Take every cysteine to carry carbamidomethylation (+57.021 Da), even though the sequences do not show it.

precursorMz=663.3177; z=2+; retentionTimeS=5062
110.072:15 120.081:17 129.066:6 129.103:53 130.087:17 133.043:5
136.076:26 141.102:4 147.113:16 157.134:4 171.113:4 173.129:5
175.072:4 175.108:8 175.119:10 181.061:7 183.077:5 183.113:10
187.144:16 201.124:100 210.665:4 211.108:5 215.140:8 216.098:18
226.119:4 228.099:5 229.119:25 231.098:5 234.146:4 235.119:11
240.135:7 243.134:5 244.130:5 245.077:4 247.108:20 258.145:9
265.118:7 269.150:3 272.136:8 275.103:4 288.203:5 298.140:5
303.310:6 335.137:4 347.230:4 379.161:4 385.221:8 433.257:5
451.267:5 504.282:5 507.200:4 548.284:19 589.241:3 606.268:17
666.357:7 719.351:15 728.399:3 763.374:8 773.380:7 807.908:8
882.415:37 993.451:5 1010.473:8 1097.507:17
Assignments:
175.108 y2 +GV
335.137 y3 +C
606.268 y5 +RN(+0.98)
719.351 y6 +I
882.415 y7 +Y
1010.473 y8 +Q
1097.507 y9 +S
229.119 b2 +DL
589.241 y5-NH3
993.451 y8-NH3
211.108 b2-H2O
298.140 b3-H2O
201.124 a2
379.161 int SQY
385.221 int IRN(+0.98)
433.257 int YIR
548.284 int YIRN(+0.98)
133.043 imm(C(cam))
136.076 imm(Y)
Peptide: DLSQYIRN(+0.98)CGV, 0.90
Mods: deamidation on N8
Calculated mass: 1324.6082 Da
Error: +9.6 ppm
Share of listed intensity explained: 45%
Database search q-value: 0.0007

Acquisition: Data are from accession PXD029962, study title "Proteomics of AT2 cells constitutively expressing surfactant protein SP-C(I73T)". The sample material stems from Mus musculus. Proteins were digested with trypsin. These are HCD spectra acquired on Q Exactive HF.